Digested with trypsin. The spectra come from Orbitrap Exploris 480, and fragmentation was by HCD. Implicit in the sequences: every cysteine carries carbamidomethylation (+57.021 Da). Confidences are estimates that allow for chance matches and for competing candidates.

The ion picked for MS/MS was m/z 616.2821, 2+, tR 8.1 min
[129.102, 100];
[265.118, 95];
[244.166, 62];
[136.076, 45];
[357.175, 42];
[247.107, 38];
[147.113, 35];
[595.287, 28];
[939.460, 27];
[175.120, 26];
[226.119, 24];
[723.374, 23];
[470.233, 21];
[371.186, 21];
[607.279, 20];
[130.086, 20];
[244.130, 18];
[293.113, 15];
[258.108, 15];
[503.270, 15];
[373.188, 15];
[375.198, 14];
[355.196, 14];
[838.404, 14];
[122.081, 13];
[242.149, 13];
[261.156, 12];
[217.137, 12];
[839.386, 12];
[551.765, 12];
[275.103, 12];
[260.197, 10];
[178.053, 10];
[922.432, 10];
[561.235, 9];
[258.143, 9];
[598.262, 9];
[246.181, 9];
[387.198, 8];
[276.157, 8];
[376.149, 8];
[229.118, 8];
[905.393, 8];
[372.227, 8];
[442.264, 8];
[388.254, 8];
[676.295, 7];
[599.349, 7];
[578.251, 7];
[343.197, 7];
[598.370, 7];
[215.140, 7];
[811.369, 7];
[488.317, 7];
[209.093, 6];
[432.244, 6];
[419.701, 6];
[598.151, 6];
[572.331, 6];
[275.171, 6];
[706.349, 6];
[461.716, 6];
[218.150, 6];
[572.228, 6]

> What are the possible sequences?
EYTDKGYNNK
Certainty: secure, 99%
Alternatives: none found

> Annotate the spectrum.
y1-H2O (129.102) | y1-NH3 (130.086) | imm(Y) (136.076) | y1 (147.113) | y2-NH3 (244.130) | y2 (261.156) | a2 (265.118) | b2-H2O (275.103) | b2 (293.113) | y3 (375.198) | b3-H2O (376.149) | y7 2+ (419.701) | y8-NH3 2+ (461.716) | y8 2+ (470.233) | y9 2+ (551.765) | y5-NH3 (578.251) | y5 (595.287) | precursor-H2O 2+ (607.279) | b6-H2O (676.295) | y6-NH3 (706.349) | y6 (723.374) | y7 (838.404) | y8-NH3 (922.432) | y8 (939.460)